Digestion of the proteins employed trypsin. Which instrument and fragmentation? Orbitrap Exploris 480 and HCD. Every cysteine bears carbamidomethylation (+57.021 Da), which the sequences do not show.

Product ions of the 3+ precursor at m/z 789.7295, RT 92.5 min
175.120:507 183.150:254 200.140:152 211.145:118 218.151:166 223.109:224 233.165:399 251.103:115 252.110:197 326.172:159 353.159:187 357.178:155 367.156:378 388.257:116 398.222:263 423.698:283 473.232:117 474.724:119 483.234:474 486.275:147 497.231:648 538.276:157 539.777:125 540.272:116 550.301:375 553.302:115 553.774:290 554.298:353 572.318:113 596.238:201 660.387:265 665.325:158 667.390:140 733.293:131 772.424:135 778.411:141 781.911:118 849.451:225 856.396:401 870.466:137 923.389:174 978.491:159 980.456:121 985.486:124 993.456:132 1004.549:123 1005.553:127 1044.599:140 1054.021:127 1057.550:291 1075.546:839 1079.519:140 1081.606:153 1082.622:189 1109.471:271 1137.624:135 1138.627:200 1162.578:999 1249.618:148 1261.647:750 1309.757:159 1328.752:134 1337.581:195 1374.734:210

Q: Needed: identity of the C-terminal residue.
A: It is arginine (R).

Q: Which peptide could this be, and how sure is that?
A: FIHSENQHLVSPEALDFLDR [very strong]

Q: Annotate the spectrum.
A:
m/z 175.120: y1
m/z 233.165: a2
m/z 398.222: b3
m/z 497.231: b8++
m/z 538.276: y9++
m/z 550.301: y4
m/z 553.774: b9++
m/z 665.325: y5
m/z 778.411: y6
m/z 849.451: y7
m/z 856.396: b7
m/z 978.491: y8
m/z 985.486: y17++
m/z 993.456: b8
m/z 1054.021: y18++
m/z 1075.546: y9
m/z 1162.578: y10
m/z 1261.647: y11
m/z 1374.734: y12
Probably co-isolated: HNGNISLEDVIGIAK [z=2] - y2 218.151, b2 252.110, y4 388.257, y10 1044.599, b10 1079.519, b12 1249.618, y13 1328.752